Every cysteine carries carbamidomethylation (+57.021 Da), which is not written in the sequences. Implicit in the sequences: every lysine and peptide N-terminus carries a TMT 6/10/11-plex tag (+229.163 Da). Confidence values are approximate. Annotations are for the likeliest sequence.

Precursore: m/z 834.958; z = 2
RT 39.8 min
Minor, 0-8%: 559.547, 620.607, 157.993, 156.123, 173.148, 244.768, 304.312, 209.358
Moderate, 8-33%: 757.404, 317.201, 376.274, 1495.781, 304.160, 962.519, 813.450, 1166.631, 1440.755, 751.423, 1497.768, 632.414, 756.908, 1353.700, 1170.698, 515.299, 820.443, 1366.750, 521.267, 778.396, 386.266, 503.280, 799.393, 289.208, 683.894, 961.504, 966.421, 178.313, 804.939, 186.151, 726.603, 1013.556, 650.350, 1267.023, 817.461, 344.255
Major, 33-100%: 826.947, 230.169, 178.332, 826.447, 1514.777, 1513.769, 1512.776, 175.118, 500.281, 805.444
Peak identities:
| m/z | ion |
|---|---|
| 826.95 | precursor-NH3²⁺+i |
| 230.17 | cleaved tag |
| 826.45 | precursor-NH3²⁺ |
| 175.12 | y(1) |
| 317.20 | b(1) |
| 304.16 | y(2) |
| 1166.63 | y(7) |
| 503.28 | b(2) |
| 289.21 | a(1) |
| 650.35 | b(3) |
Proposed sequence: SWFQTKEER
Confidence in the match: high
Theoretical neutral mass: 1667.9037 Da | Share of listed intensity explained: 34% | Cleavages seen: 5 of 8 | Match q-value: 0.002 | Species: Homo sapiens | Observed mass: 1667.901 Da | Order taken from the database: Q4-E7

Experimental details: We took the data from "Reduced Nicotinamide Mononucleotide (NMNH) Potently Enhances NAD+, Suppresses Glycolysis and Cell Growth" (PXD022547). Biological source: Homo sapiens. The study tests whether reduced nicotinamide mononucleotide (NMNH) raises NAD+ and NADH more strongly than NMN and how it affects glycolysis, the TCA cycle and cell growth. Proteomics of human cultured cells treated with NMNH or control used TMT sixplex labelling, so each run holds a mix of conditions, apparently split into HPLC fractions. Conditions of this sample: material: cultured cells. Protein cleavage by trypsin. Data were collected with HCD fragmentation on Orbitrap Fusion Lumos.